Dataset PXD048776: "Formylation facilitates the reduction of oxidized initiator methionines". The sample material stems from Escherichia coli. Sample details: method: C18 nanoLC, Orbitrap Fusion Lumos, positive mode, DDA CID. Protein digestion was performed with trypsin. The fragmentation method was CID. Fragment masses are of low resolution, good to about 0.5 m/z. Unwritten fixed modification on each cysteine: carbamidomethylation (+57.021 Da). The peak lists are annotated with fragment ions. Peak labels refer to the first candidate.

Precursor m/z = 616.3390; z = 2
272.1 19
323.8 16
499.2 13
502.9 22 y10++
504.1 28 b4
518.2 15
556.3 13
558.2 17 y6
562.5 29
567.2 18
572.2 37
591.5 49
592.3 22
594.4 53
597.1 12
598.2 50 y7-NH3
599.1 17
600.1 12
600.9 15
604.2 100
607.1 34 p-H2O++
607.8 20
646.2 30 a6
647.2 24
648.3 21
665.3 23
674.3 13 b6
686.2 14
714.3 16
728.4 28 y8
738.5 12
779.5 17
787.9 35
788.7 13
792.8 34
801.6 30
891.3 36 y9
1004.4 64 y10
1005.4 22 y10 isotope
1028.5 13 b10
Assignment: NILM[+31.9898]IGPTGVGK (confidence 40%)
Observed mass: 1230.663 Da